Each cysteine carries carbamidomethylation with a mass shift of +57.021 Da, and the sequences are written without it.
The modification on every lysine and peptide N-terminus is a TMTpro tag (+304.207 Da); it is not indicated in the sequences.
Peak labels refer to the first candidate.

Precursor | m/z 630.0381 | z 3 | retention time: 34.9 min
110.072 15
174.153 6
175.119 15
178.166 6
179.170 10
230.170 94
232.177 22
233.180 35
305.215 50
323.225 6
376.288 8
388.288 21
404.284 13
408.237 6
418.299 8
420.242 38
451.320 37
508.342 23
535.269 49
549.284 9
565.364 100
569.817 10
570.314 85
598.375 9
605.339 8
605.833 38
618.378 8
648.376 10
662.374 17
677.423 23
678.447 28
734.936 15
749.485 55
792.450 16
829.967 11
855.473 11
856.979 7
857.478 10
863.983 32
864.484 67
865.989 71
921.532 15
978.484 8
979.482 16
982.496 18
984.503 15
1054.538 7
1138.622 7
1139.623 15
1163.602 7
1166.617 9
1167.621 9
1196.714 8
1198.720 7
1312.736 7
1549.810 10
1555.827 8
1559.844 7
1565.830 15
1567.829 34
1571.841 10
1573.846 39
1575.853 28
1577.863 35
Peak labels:
- cleaved tag, 305.215
- b(1), 420.242
- y(1), 451.320
- y(2), 508.342
- b(2), 535.269
- y(3), 565.364
- b(5)(2+), 570.314
- b(6)(2+), 605.833
- b(7)(2+), 662.374
- y(8)(2+), 677.423
- y(4), 678.447
- y(9)(2+), 734.936
- y(5), 749.485
- y(7), 921.532
- b(5), 1139.623
Best hit: DDKGN[Deamidated]AIGGK
Match confidence: high, 98%
Other possibilities: none in contention
Chemical formula: C63[13C]21H141N15[15N]6O26; Monoisotopic mass: 1887.0883 Da; Explained intensity: 41%; Cleavages seen: 8 of 9; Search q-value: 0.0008; Taxon: Homo sapiens

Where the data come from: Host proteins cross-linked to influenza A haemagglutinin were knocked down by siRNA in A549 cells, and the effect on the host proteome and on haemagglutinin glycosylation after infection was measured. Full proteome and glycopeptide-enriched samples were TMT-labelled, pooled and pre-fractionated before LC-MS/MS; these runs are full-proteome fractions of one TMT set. Experimental condition: organism: Homo sapiens; influenza A virus; strain: A549; material: cells; fraction: F13. The proteins underwent trypsin digestion. Fragmentation = HCD.